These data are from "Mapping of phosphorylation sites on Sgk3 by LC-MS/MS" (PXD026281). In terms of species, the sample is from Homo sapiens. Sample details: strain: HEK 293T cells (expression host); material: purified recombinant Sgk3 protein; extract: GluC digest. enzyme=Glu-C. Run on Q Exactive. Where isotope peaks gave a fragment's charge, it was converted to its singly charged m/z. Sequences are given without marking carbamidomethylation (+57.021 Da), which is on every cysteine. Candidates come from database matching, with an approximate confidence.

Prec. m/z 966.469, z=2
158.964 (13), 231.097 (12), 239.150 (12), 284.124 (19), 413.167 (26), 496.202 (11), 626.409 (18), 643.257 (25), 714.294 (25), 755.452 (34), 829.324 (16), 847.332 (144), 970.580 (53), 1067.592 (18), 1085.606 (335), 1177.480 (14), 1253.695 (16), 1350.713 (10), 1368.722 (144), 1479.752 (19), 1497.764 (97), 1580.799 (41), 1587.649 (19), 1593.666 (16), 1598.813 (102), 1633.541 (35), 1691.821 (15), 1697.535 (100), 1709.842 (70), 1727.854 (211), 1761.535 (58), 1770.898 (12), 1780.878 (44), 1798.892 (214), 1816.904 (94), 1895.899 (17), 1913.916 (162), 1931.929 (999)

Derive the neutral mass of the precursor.
Evaluating 2 × (m/z − 1.00728) gives 1930.923 Da.

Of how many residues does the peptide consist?
Its length is 17 residues.

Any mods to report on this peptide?
Negative.

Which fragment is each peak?
int(ET) at 231.10, b2-17 at 239.15, int(DPA) at 284.12, int(PADE) at 413.17, b5 at 626.41, int(PADETE) at 643.26, b6 at 755.45, y8-18 at 829.32, y8 at 847.33, b8 at 970.58, b9-18 at 1067.59, b9 at 1085.61, y11 at 1177.48, b11 at 1253.70, b12-18 at 1350.71, b12 at 1368.72, b13-18 at 1479.75, b13 at 1497.76, b14-18 at 1580.80, b14 at 1598.81, b15-18 at 1709.84, b15 at 1727.85, a16 at 1770.90, b16-18 at 1780.88, b16 at 1798.89, precursor at 1931.93

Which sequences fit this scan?
1. VRKNKESKDPADETEAD (99%)